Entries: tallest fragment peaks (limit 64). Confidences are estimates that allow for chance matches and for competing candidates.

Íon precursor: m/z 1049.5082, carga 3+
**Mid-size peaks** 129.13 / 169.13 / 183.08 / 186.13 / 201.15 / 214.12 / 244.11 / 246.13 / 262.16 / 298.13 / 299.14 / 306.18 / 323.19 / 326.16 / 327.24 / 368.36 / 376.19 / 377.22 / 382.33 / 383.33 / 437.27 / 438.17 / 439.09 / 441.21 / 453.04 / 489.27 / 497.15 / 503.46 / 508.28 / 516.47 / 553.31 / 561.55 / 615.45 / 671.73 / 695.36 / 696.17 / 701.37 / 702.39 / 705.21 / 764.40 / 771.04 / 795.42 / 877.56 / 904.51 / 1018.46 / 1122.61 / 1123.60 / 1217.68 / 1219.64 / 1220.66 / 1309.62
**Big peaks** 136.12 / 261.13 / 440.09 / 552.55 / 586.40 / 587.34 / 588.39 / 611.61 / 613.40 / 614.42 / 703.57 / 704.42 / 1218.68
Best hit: NAHPM(+15.99)PVLSSAVNALSAYYQDSLDPLDNK
Match confidence: very high
Next best: none
Modifications: oxidation on M5
Chemical formula: C137H212N36O47S
Backbone bonds with an ion: 11 of 28
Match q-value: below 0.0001
Observed mass: 3145.503 Da
Labelled peaks: 129.13 [y1-H2O] | 136.12 [imm. Y] | 169.13 [b2-NH3] | 186.13 [b2] | 244.11 [y2-NH3] | 261.13 [y2] | 306.18 [b3-NH3] | 323.19 [b3] | 376.19 [y3] | 382.33 [b7++] | 439.09 [b8++] | 489.27 [y4] | 561.55 [b11++] | 586.40 [y5] | 701.37 [y6] | 703.57 [b14++]

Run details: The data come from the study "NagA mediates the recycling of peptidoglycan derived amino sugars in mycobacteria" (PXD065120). Species: Mycolicibacterium smegmatis. Cells grown in 7H9 to OD600 0.8, lysed by lysozyme, bead-beating and sonication; proteins run briefly on SDS-PAGE, in-gel trypsin digestion; nanoLC on Orbitrap Fusion, HCD, label-free. Sample conditions: material: whole cells; medium: Middlebrook 7H9; time: mid-exponential phase (OD600 0.8); genotype: nagA deletion mutant. Proteins were subjected to digestion with trypsin. Analysis was carried out on Orbitrap Fusion. Fragment m/z values are accurate only to about 0.5.